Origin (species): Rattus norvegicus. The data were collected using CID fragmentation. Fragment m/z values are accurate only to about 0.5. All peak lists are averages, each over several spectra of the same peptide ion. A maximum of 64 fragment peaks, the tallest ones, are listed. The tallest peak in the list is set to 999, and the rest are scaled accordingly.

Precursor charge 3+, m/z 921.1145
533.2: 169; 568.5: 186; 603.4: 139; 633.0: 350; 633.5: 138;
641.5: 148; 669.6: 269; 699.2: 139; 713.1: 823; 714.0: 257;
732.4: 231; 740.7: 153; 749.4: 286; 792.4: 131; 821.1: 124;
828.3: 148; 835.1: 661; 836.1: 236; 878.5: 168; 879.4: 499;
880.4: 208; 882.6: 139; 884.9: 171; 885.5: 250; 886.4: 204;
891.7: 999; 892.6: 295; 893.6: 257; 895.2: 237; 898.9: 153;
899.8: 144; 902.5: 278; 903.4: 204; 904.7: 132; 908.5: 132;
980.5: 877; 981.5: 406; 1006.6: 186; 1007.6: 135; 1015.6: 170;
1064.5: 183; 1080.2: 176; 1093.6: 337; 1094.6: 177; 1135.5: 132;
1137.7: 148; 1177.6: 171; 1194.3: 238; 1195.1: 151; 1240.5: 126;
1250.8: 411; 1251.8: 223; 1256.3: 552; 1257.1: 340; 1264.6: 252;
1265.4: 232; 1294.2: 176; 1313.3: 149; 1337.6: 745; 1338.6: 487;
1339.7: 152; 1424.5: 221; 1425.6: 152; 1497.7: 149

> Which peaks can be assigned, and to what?
603.4 (y5), 732.4 (y6 +E), 879.4 (y7 +F), 980.5 (y8 +T), 1093.6 (y9 +L), 1240.5 (y10 +F), 1337.6 (y11 +P), 669.6 (y11++), 1497.7 (y12 +C[+57.0215]), 749.4 (y12++), 1256.3 (y21++), 1064.5 (b9), 1135.5 (b10 +A), 568.5 (b10++), 1264.6 (b11 +E), 633.0 (b11++), 1424.5 (b12 +C[+57.0215]), 713.1 (b12++), 835.1 (b14++ +PF), 891.7 (b15++ +L), 1015.6 (b17++ +TF), 1080.2 (b18++ +E), 1137.7 (b19++ +D), 1194.3 (b20++ +L), 1250.8 (b21++ +L), 1294.2 (b22++ +S), 882.6 (b15-H2O++), 1006.6 (b17-H2O++), 880.4 (y7 M+1), 981.5 (y8 M+1), 1094.6 (y9 M+1), 1265.4 (b11 M+1), 1338.6 (y11 M+1), 1425.6 (b12 M+1)

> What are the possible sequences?
HLAEFTHVEAEC[+57.0215]PFLTFEDLLSR
Certainty: very high, 99%

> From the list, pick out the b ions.
b9, b10, b11, b12, b14, b15, b17, b18, b19, b20, b21 and b22.